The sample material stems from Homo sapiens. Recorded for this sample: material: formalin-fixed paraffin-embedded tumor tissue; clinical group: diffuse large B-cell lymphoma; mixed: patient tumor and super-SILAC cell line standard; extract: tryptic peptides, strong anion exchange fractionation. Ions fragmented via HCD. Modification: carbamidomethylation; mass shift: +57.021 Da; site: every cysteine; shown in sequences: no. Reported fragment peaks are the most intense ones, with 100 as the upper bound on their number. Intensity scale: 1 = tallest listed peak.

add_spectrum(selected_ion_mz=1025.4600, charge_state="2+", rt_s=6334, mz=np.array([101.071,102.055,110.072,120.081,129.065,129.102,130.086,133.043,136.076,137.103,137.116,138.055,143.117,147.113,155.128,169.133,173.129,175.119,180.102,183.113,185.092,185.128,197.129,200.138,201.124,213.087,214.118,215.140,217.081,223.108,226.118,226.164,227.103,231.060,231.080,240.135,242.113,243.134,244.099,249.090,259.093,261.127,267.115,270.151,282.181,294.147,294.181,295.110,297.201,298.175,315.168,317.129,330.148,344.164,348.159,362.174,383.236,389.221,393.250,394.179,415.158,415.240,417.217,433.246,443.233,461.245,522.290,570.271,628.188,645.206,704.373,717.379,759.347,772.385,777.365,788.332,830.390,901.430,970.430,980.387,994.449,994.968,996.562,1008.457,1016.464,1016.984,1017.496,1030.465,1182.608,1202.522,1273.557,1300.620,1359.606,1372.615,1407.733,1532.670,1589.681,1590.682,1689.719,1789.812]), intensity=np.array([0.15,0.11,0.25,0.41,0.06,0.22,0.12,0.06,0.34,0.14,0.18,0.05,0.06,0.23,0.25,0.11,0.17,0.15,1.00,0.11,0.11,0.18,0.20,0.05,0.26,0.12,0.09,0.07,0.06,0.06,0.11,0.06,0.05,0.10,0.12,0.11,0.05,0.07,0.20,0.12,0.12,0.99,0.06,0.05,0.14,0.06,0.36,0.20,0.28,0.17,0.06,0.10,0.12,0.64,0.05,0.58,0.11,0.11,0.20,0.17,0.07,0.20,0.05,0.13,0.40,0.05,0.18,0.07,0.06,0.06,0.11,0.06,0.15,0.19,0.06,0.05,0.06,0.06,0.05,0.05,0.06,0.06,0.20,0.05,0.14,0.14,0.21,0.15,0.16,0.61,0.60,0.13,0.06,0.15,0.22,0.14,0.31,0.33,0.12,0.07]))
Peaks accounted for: [(261.127, "b2+"), (344.164, "b3-H2O+"), (1202.522, "y10+"), (1273.557, "y11+"), (362.174, "b3+"), (120.081, "imm. F"), (443.233, "b4-H2O+"), (294.181, "y2+"), (136.076, "imm. Y"), (1590.682, "y14+ iso1"), (1589.681, "y14+"), (201.124, "internal TV"), (147.113, "y1+"), (129.102, "y1-H2O+"), (197.129, "b2-CH4SO+"), (393.250, "y3+"), (772.385, "y6+"), (522.290, "y4+"), (173.129, "internal TV-CO"), (298.175, "b3-CH4SO+"), (1372.615, "y12+"), (759.347, "b7-H2O+"), (1030.465, "y8+"), (101.071, "internal AG-CO"), (1016.464, "precursor-H2O++"), (1532.670, "y13+"), (433.246, "a4+"), (130.086, "y1-NH3+"), (249.090, "internal M(+15.99)T"), (231.080, "internal M(+15.99)T-H2O"), (259.093, "internal EE"), (330.148, "internal M(+15.99)TV-H2O"), (183.113, "internal TV-H2O"), (102.055, "imm. E"), (317.129, "internal VGC"), (1789.812, "y16+"), (133.043, "imm. C(cam)"), (129.065, "internal AG"), (830.390, "b8-H2O+"), (901.430, "y7+"), (777.365, "b7+"), (217.081, "internal ES"), (461.245, "b4+"), (348.159, "internal M(+15.99)TV")]
Candidate: IM(+15.99)TVGCVAGDEESYEVFK - high
Elemental formula: C88H136N20O32S2 | Mass error: -0.8 ppm | Measured neutral mass: 2048.905 Da | Order taken from the database: I1-M2, G9-D10, S13-Y14